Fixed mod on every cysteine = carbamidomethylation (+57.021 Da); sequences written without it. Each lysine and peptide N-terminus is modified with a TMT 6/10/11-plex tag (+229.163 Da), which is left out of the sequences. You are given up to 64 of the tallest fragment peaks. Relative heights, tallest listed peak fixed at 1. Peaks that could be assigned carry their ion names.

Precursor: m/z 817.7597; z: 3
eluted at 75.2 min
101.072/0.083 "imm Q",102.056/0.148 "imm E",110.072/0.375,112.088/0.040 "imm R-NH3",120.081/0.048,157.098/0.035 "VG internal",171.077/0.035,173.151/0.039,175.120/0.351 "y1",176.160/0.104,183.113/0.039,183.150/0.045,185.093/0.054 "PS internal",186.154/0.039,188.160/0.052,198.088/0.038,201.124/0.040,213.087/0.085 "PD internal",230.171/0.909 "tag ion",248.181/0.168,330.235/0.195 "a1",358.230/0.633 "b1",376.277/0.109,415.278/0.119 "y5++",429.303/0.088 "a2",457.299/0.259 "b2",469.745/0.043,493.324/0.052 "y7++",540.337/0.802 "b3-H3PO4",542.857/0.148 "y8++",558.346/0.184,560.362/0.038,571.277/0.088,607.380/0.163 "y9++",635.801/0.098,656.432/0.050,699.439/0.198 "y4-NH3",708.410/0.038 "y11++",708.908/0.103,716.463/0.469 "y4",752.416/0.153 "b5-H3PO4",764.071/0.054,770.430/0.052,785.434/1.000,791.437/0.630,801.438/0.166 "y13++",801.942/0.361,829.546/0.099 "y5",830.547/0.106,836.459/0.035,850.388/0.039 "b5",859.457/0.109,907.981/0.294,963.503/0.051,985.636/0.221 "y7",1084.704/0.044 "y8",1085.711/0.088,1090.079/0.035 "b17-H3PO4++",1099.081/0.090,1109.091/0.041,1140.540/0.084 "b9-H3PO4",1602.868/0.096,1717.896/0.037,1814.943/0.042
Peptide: QVT[Phospho]PDGESDEVGVIPSKR
Estimated confidence: 0.99
Runners-up: none in contention
PTMs: phosphorylation on T3 | Formula: C96[13C]8H174N25[15N]2O38P | Precursor mass error: +4.6 ppm | Explained intensity: 54% | Backbone bonds with an ion: 10 of 17 | Neutral mass: 2450.257 Da

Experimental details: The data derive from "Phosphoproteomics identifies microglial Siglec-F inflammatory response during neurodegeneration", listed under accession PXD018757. Biological source: Mus musculus. Phosphoproteomics of mouse models of neurodegeneration (CK-p25, 5XFAD, Tau P301S) in hippocampus and cortex, compared with wild-type or control mice. TMT-multiplexed peptides were enriched for phosphotyrosine, MAPK/CDK substrate motifs or global phosphopeptides. Conditions of this sample: method: TMT labelled, phosphopeptide enrichment, LC-MS/MS. The proteins underwent trypsin digestion. MS/MS fragmentation: HCD.